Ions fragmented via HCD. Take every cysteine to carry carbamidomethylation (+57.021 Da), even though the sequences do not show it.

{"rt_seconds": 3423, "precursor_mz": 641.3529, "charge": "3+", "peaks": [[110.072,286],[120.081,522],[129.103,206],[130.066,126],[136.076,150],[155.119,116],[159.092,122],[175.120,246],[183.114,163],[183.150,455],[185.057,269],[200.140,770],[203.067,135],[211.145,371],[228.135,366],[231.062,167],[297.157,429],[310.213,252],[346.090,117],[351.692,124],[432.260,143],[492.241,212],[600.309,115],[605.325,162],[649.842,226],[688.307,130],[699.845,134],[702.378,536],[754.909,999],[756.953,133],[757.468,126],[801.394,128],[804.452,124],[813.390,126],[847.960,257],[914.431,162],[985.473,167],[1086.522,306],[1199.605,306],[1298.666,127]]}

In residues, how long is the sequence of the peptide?
Residues: 17.

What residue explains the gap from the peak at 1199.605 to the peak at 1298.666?
That is a gap of 99.061, so it matches valine (V) (residue mass 99.068).

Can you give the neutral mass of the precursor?
That works out to 1921.037 Da: (m/z − 1.00728) × 3.

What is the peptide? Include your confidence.
NLSVPIVLTATHEDKER
Estimated probability: 99%

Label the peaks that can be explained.
imm H at 110.072, y1 at 175.120, internal PI-CO at 183.150, a2 at 200.140, internal PI at 211.145, b2 at 228.135, b3-H2O at 297.157, internal VPI at 310.213, y3 at 432.260, y10^2 at 600.309, y11^2 at 649.842, y13^2 at 754.909, y6 at 813.390, y15^2 at 847.960, y7 at 914.431, y8 at 985.473, y9 at 1086.522, y10 at 1199.605, y11 at 1298.666

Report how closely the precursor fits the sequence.
With a calculated m/z of 641.3496, the error comes to +5.2 ppm.

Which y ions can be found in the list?
y1, y3, y6, y7, y8, y9, y10, y11, y13 and y15.

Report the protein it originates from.
Bifunctional 3'-phosphoadenosine 5'-phosphosulfate synthase 1 (PAPSS1, O43252), residues 303 to 319.

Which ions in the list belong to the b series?
b2.